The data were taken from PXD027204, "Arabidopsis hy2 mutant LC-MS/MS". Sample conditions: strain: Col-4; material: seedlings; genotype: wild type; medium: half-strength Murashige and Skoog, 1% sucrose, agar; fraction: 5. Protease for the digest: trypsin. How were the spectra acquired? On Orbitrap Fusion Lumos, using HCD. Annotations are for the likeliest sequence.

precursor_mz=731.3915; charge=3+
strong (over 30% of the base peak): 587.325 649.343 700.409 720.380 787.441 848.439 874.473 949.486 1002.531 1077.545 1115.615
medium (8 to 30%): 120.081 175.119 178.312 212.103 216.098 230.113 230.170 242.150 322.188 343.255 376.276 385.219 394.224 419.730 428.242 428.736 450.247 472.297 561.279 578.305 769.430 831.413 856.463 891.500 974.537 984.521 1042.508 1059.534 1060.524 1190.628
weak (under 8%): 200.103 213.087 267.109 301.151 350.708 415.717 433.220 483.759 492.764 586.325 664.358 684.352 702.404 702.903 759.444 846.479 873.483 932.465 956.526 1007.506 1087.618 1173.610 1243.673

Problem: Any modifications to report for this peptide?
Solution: Yes, it bears a TMT 6/10/11-plex tag on the N-terminus.

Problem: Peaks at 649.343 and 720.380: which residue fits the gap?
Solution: That is a gap of 71.037, so it matches alanine (A) (residue mass 71.037).

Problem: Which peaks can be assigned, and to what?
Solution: 175.12 = y1+ +R, 322.19 = y2+ +F, 450.25 = y3+ +Q, 578.31 = y4+ +Q, 649.34 = y5+ +A, 720.38 = y6+ +A, 848.44 = y7+ +Q, 949.49 = y8+ +T, 1077.55 = y9+ +Q, 1190.63 = y10+ +L, 343.26 = b1+ +[TMT6plex]-I, 472.30 = b2+ +E, 587.33 = b3+ +D, 700.41 = b4+ +L, 787.44 = b5+ +S, 874.47 = b6+ +S, 1002.53 = b7+ +Q, 1115.62 = b8+ +L, 1243.67 = b9+ +Q, 433.22 = y3-NH3+, 561.28 = y4-NH3+, 831.41 = y7-NH3+, 932.47 = y8-NH3+, 1059.53 = y9-H2O+, 1060.52 = y9-NH3+, 1173.61 = y10-NH3+, 769.43 = b5-H2O+, 856.46 = b6-H2O+, 984.52 = b7-H2O+, 759.44 = a5+, 846.48 = a6+, 974.54 = a7+, 1087.62 = a8+, 200.10 = QA internal, 212.10 = QT-H2O internal, 216.10 = SQ internal, 230.11 = QT internal, 242.15 = QL internal, 301.15 = TQA internal, 120.08 = immonium F, 230.17 = tag ion

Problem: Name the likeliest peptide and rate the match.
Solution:
#1 [TMT6plex]-IEDLSSQLQTQAAQQFR	99%

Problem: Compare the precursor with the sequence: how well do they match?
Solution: Compared with the calculated m/z (731.3885), the error amounts to +4.1 ppm.

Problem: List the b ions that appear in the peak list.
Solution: b1, b2, b3, b4, b5, b6, b7, b8 and b9.

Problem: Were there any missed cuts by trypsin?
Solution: It has none.